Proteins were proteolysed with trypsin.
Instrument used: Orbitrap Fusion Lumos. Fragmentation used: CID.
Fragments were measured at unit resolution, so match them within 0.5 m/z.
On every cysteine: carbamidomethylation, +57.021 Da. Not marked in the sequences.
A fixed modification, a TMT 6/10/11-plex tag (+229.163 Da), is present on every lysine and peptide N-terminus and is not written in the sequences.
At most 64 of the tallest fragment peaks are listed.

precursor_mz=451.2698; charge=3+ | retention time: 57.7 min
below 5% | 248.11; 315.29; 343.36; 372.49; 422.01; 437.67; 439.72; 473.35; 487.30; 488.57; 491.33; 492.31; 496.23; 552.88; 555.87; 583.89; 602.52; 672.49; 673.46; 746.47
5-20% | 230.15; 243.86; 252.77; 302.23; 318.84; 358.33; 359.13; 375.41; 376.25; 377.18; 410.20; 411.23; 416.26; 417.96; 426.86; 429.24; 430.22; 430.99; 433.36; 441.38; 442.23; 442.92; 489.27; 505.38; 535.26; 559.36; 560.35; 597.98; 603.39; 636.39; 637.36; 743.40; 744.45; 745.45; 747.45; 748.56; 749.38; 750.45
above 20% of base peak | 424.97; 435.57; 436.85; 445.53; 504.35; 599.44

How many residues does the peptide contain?
It contains 7 residues.

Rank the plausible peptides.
{"DYQLVQK": 0.90}

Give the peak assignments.
376.25 (y1), 504.35 (y2), 252.77 (y2^2), 603.39 (y3), 302.23 (y3^2), 636.39 (b3), 749.38 (b4), 375.41 (b4^2), 424.97 (b5^2), 445.53 (precursor-H2O^3), 377.18 (y1 M+1), 505.38 (y2 M+1), 750.45 (b4 M+1)